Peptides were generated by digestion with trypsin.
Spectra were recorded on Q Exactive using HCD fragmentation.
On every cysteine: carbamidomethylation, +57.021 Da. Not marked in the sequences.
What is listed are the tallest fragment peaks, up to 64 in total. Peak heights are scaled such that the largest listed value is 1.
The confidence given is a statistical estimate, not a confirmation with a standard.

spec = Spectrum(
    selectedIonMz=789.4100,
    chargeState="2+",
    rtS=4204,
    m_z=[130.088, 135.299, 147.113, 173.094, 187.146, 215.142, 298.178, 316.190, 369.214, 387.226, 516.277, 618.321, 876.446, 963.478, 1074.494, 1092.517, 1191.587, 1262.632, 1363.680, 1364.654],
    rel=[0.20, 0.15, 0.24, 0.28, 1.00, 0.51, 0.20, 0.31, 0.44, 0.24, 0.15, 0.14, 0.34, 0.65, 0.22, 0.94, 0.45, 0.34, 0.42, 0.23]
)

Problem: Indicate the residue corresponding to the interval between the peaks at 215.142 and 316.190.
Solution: Spacing 101.048 -> threonine (T), residue mass 101.048.

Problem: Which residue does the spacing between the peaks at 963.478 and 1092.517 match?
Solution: Gap 129.039: glutamate (E), residue mass 129.043.

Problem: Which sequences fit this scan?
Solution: TLTAVESGCIHYVK, probability 0.99

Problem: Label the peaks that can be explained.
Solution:
a(2) 187.146
y(9) 1092.517
y(8) 963.478
b(2) 215.142
y(10) 1191.587
b(4)-18 369.214
y(12) 1363.680
y(11) 1262.632
y(7) 876.446
b(3) 316.190
internal TA 173.094
y(1) 147.113
b(4) 387.226
y(9)-18 1074.494
y(1)-17 130.088
b(3)-18 298.178

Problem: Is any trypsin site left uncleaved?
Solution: None were missed.

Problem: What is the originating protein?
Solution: Acetyl-CoA carboxylase 1 (ACACA, Q13085), residues 790 to 803.

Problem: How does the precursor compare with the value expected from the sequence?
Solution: The computed m/z is 789.4032; the error is therefore +8.6 ppm.

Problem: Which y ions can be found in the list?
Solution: y1, y7, y8, y9, y10, y11 and y12.